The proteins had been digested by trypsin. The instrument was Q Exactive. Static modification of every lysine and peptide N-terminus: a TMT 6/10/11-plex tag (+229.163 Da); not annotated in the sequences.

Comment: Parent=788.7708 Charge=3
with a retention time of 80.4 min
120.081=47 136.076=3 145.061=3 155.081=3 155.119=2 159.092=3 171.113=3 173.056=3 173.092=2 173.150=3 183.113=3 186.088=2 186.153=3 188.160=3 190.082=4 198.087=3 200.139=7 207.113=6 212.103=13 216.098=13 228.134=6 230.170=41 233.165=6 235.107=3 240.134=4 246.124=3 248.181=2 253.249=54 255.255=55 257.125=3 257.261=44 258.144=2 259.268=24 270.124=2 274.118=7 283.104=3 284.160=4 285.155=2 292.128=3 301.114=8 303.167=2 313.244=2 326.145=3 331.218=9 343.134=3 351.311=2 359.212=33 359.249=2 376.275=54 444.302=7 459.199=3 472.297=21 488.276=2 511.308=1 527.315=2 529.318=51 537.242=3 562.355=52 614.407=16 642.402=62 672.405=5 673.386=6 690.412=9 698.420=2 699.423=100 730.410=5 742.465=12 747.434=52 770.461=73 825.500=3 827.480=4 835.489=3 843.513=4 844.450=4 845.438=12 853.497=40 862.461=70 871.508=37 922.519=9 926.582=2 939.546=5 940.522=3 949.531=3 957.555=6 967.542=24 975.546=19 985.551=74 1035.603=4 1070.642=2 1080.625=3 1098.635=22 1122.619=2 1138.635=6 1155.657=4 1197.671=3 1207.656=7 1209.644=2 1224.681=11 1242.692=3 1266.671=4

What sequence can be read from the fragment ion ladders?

The precursor has m/z 788.7708 and charge 3+, which gives a neutral mass of 2363.291 Da.

y ladder (C-terminus first), start = water + proton (19.018):
y1 376.275: +357.257 = K(+229.16)
y2 562.355: +186.080 = W
y3 690.412: +128.057 = Q
y4 747.434: +57.022 = G
y5 862.461: +115.027 = possibly D
y6 975.546: +113.085 = L/I
y7 1122.619: +147.073 = F
y8 1209.644: +87.025 = S
y9 1266.671: +57.027 = G
From the final y ion to the full peptide (MH+): 1097.63 = residues left unassigned

b fragments, read from the N-terminus, starting with one proton (1.007):
b1 359.212: +358.205 = E with the terminal +229.16
b2 472.297: +113.085 = L/I
b3 529.318: +57.021 = G
b4 642.402: +113.084 = L/I
b5 699.423: +57.021 = G
b6 770.461: +71.038 = A
b7 871.508: +101.047 = T
b8 985.551: +114.043 = N
b9 1098.635: +113.084 = L/I
b10 1155.657: +57.022 = G
b11 1242.692: +87.035 = S

These singly charged ions give only part of the sequence: ELGLGATNLGSFL{115.027}GQWK. Leu and Ile weigh the same, so both are written L.

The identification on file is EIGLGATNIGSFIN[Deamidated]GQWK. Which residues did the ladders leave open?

N[Deamidated] weighs 115.027, for the gap of 115.027.
Its calculated mass is 2363.289 Da, and the precursor gives 2363.291.

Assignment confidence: 0.99
Assigned peaks: b5 at 699.423, b8 at 985.551, b6 at 770.461, y5 at 862.461, b4 at 642.402, y1 at 376.275, y4 at 747.434, y2 at 562.355, b3 at 529.318, imm F at 120.081, tag ion at 230.170, b7-H2O at 853.497, b7 at 871.508, b1 at 359.212, b8-H2O at 967.542, b9 at 1098.635, b2 at 472.297, y6 at 975.546, a4 at 614.407, internal TN at 216.098, y5-NH3 at 845.438, a6 at 742.465, b11-H2O at 1224.681, y3 at 690.412, a1 at 331.218, internal N[Deamidated]GQ at 301.114, internal GSF-H2O at 274.118, a2 at 444.302, internal NI-CO at 200.139, a8 at 957.555, b10-NH3 at 1138.635, y3-NH3 at 673.386, internal NI at 228.134, internal SF-CO at 207.113, y4-NH3 at 730.410, y3-H2O at 672.405, y9 at 1266.671, b10 at 1155.657, internal IGS-H2O at 240.134, a7 at 843.513, b9-H2O at 1080.625, imm W at 159.092, internal TN-H2O at 198.087, internal AT-H2O at 155.081, b11 at 1242.692, internal SF at 235.107, internal GSF at 292.128, internal N[Deamidated]G at 173.056, internal IG at 171.113, internal GS at 145.061, y8 at 1209.644, a9 at 1070.642, y7 at 1122.619, internal IGS at 258.144, internal NIG at 285.155, y6^2 at 488.276, internal AT at 173.092, y1-NH3 at 359.249, internal GQ at 186.088, b3-H2O at 511.308